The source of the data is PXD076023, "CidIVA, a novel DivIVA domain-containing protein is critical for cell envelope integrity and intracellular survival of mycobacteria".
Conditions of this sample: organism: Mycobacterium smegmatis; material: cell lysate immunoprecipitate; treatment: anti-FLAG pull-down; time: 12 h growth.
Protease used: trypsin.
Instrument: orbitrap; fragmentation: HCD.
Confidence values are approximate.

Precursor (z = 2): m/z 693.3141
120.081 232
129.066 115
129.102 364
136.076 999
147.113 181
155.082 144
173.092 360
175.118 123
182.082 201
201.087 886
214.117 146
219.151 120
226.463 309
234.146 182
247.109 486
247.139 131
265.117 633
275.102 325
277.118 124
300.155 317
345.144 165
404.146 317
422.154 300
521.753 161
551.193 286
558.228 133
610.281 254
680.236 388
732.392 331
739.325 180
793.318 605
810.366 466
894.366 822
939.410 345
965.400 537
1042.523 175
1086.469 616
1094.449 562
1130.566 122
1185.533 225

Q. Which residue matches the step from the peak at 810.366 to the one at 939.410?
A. Delta = 129.044; match: glutamate (E) (residue mass 129.043).

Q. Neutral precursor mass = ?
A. Neutral mass = 2 × (m/z − 1.00728) = 1384.614 Da.

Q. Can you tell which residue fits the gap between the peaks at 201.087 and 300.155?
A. Gap of 99.068 observed, consistent with residue mass 99.068 for valine (V).

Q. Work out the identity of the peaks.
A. y1 (147.113), y2 (234.146), y6 (610.281), y7 (739.325), y8 (810.366), y9 (939.410), y10 (1086.469), y11 (1185.533), b2 (201.087), b3 (300.155), y1-H2O (129.102), a2 (173.092), imm F (120.081)

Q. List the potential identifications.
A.
1. AEVFEAEFGDGSK (confident, 99%)

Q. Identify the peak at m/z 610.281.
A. What appears at m/z 610.281 is y6, namely the last 6 residues (FGDGSK), charge 1+.

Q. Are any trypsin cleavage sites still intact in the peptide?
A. No missed sites.

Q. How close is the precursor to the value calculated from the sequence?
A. Calc. m/z 693.3146, error -0.7 ppm.

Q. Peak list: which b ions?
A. b2 and b3.